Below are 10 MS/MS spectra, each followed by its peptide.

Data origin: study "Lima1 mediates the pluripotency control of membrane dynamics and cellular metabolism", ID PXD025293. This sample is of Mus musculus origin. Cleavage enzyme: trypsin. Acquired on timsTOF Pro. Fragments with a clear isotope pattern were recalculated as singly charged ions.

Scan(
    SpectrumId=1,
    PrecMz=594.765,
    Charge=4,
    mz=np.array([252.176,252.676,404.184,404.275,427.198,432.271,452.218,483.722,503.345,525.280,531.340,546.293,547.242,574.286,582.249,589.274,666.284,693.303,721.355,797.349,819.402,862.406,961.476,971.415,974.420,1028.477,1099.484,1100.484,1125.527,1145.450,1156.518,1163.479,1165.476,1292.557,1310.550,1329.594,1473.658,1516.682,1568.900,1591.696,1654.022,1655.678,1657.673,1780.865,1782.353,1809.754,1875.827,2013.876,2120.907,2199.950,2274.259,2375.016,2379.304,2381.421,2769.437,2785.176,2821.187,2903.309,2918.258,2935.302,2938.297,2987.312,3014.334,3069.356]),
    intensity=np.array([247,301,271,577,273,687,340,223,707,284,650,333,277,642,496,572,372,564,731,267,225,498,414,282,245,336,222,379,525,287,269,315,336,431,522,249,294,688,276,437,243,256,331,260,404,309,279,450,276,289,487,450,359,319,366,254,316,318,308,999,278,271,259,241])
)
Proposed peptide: LWHHFPM[Oxidation]TFGDEC[Carbamidomethyl]LHM[Oxidation]SAK
Estimated confidence: 90%
Share of listed intensity explained: 23%; Observed mass: 2375.031 Da
Peak assignments:
721.355,b5
574.286,b4
589.274,y5
693.303,b11^2
1310.550,y11
582.249,y10^2
452.218,y4
546.293,a4
1163.479,y10
525.280,y5-CH4SO
1655.678,y14
974.420,y8-NH3
1099.484,y10-CH4SO

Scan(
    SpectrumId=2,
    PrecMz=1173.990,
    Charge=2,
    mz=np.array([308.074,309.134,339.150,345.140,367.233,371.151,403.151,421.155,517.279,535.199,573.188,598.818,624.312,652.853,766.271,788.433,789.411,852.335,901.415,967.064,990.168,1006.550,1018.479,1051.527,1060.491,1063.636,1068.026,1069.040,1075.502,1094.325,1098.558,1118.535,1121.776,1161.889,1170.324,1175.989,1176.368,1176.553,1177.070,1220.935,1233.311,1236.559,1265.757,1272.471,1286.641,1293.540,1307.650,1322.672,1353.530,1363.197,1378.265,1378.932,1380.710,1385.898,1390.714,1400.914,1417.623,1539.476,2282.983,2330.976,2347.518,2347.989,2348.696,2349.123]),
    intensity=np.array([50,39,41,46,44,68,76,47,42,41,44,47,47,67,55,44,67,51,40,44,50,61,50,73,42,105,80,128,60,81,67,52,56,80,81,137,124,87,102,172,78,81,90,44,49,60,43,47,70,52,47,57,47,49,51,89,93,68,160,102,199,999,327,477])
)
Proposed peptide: M[Oxidation]C[Carbamidomethyl]INM[Oxidation]EWGAFGDDGTLNDIR
Estimated confidence: 90%
Share of listed intensity explained: 8%; Observed mass: 2345.965 Da
Peak assignments:
403.151,b3-H2O
1075.502,y10
1018.479,y9
308.074,b2
421.155,b3
1272.471,b10
788.433,y7
517.279,y4
535.199,b4

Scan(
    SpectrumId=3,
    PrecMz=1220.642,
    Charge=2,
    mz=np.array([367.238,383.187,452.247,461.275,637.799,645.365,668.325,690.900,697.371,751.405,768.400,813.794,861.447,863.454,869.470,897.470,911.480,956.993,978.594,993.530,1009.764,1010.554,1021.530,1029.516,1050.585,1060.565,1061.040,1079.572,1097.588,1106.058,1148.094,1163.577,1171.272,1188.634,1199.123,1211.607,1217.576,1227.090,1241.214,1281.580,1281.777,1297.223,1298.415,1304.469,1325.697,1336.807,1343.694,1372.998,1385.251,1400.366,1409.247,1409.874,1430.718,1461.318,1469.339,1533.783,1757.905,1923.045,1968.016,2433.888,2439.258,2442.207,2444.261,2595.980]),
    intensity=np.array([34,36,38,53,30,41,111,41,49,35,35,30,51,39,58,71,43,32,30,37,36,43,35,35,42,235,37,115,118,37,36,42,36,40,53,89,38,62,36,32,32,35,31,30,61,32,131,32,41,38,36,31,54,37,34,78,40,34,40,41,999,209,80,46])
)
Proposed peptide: LFTVTTSFLSPWPPVVTDASFK
Estimated confidence: 90%
Share of listed intensity explained: 26%; Observed mass: 2439.269 Da
Peak assignments:
1060.565,y10
1343.694,y12
1097.588,b10
1079.572,b10-H2O
668.325,y6
897.470,b8
1325.697,y12-H2O
869.470,a8
1430.718,y13
461.275,b4
1010.554,b9
645.365,b6-H2O
452.247,y4

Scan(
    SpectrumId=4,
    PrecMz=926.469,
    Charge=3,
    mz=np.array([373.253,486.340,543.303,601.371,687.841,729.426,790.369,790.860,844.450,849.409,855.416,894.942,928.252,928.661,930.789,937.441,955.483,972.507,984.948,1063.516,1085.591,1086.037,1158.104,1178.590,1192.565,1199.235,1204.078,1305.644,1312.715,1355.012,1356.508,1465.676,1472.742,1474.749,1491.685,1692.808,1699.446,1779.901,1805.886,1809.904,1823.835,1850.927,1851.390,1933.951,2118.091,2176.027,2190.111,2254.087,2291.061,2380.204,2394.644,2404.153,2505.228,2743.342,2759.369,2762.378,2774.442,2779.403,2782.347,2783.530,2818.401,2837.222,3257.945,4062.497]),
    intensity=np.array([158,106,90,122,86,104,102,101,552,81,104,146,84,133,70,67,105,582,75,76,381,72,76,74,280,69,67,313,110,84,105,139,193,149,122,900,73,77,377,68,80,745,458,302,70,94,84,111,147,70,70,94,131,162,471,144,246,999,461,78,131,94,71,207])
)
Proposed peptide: SDLRPM[Oxidation]LYEAIC[Carbamidomethyl]NLLQDQDLVVR
Estimated confidence: 98%
Share of listed intensity explained: 42%; Observed mass: 2776.385 Da
Peak assignments:
1692.808,b14
972.507,y8
844.450,y7
1085.591,y9
1805.886,b15
1305.644,b11
1933.951,b16
1192.565,b10
1472.742,y12
373.253,y3
894.942,b15-NH3^2
1465.676,b12
601.371,y5
1312.715,y11
486.340,y4
955.483,y8-NH3
729.426,y6
790.369,b13^2
543.303,y9^2

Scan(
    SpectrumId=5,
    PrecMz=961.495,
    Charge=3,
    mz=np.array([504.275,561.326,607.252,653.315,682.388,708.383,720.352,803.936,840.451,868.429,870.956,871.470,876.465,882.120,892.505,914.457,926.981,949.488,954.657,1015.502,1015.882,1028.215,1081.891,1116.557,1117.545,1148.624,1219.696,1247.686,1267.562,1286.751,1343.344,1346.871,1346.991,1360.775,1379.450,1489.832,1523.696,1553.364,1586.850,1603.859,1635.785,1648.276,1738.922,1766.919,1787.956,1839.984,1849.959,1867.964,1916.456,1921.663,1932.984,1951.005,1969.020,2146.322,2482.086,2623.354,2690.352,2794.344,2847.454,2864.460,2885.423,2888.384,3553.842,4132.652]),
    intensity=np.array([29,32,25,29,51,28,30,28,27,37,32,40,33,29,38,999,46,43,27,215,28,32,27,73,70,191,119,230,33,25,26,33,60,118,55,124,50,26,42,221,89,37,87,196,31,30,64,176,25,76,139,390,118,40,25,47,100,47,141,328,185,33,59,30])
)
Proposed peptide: C[Carbamidomethyl]IALLHALQQVIQDYTTPPSEELSR
Estimated confidence: 90%
Share of listed intensity explained: 61%; Observed mass: 2881.463 Da
Peak assignments:
914.457,y8
1951.005,b17-H2O
1247.686,b11
1603.859,b14
1015.502,y9
1766.919,b15
1148.624,b10
1867.964,b16
1219.696,a11
1360.775,b12
1969.020,b17
2690.352,b24-H2O
1635.785,y14
1738.922,a15
1116.557,y10
1849.959,b16-H2O
892.505,b8
1839.984,a16
720.352,y6
504.275,y4
653.315,internal PPSEEL
708.383,b6

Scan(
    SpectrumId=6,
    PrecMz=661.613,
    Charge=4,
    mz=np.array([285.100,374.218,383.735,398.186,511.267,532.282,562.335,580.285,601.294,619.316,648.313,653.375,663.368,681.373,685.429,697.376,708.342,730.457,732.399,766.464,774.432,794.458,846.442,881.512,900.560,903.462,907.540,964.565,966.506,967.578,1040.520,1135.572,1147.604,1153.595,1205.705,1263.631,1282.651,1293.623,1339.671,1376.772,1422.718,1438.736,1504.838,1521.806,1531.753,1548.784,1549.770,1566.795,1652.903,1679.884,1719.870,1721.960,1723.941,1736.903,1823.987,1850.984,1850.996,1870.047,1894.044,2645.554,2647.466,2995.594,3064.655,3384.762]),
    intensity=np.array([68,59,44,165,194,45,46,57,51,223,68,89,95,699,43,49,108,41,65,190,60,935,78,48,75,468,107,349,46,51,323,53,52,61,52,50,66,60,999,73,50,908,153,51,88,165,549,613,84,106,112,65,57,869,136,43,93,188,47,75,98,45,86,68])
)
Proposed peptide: M[Oxidation]HILLGLLGLQVGELHGNLSQTQR
Estimated confidence: 99%
Share of listed intensity explained: 79%; Observed mass: 2642.423 Da
Peak assignments:
1339.671,y12
794.458,b7
1438.736,y13
1736.903,y16
681.373,b6
1566.795,y14
1549.770,y14-NH3
903.462,y8
964.565,b9
1040.520,y9
619.316,y5
511.267,b4
766.464,a7
1548.784,y14-H2O
398.186,b3
1719.870,y16-NH3
907.540,b8
1679.884,y15
663.368,b6-H2O
653.375,a6
846.442,y7
900.560,b9-CH4SO
285.100,b2
1282.651,y11
732.399,y6
1153.595,y10
1723.941,b16-NH3
1205.705,b11
1894.044,b18-H2O
532.282,y4
730.457,b7-CH4SO

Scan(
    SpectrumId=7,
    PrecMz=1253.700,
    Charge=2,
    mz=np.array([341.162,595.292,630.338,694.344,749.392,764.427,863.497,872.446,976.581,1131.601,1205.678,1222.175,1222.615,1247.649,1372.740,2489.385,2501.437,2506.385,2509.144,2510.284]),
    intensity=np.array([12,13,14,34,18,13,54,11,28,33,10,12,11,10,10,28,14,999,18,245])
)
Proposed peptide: HTILADIVISAAGIPNLITADM[Oxidation]IK
Estimated confidence: 90%
Share of listed intensity explained: 74%; Observed mass: 2505.385 Da
Peak assignments:
2506.385,p
863.497,b8
694.344,y6
1131.601,y10
976.581,b9
764.427,b7
1205.678,b12
1372.740,y13

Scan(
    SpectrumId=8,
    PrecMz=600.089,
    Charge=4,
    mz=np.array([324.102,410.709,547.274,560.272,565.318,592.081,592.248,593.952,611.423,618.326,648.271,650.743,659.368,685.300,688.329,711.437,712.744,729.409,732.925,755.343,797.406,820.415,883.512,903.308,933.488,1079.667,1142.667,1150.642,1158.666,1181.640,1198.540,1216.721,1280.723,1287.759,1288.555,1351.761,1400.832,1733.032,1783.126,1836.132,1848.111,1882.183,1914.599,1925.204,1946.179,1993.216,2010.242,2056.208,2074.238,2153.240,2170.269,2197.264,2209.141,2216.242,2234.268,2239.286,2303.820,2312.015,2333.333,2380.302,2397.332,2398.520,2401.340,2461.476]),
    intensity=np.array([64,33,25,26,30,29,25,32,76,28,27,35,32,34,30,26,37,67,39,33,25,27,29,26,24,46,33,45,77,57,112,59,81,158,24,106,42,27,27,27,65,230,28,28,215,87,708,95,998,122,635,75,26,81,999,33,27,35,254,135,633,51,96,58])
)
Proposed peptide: YC[Carbamidomethyl]QVIRIIAHTQM[Oxidation]RLLPLR
Estimated confidence: 90%
Share of listed intensity explained: 70%; Observed mass: 2396.327 Da
Peak assignments:
2234.268,y18
2074.238,y17
2010.242,y17-CH4SO
2170.269,y18-CH4SO
2397.332,p
1882.183,y16-CH4SO
1946.179,y16
1287.759,y11-CH4SO
1351.761,y11
1280.723,y10
2216.242,y18-H2O
611.423,y5
324.102,b2
1216.721,y10-CH4SO
1079.667,y9-CH4SO
732.925,y12^2
410.709,b6^2
820.415,b6
933.488,b7

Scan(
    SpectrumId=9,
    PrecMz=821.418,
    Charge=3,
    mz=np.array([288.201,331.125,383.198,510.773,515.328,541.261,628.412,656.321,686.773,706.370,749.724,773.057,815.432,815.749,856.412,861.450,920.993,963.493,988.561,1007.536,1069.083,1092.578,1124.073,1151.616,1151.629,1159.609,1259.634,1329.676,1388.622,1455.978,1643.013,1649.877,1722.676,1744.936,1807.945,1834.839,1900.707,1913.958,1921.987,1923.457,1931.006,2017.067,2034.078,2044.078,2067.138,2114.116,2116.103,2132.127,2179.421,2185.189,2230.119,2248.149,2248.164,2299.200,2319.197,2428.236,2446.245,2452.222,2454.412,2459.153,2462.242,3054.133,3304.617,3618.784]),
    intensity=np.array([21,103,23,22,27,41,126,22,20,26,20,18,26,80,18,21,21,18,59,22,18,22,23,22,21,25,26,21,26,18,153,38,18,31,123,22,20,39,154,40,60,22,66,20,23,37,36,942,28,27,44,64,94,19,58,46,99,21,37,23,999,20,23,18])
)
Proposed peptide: GSADPLNSAFHLTYNM[Oxidation]VLNLLR
Estimated confidence: 99%
Share of listed intensity explained: 67%; Observed mass: 2461.232 Da
Peak assignments:
2462.242,p
2132.127,y18
1921.987,y16
628.412,y5
1807.945,y15
331.125,b4
815.749,p-NH3^3
988.561,y8
2230.119,y19-NH3
541.261,b6
1649.877,y13
2114.116,y18-H2O
515.328,y4
1159.609,y20^2
1124.073,y19^2
1834.839,b17
656.321,b13^2
2017.067,y17-H2O
288.201,y2
1151.629,y9
749.724,y19^3

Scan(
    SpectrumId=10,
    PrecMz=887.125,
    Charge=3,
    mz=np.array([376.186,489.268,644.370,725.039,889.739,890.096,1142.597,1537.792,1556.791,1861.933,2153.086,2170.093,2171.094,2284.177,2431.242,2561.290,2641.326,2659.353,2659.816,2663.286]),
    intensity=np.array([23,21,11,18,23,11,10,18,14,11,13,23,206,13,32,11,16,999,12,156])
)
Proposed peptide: VEFLPVNWHSPLHSTGVDIDLQR
Estimated confidence: 90%
Share of listed intensity explained: 83%; Observed mass: 2658.353 Da
Peak assignments:
2659.353,p
2171.094,y19
2431.242,y21
376.186,b3
489.268,b4
1537.792,y14
1556.791,b13
2284.177,y20
2153.086,y19-H2O
644.370,y5
1142.597,y20^2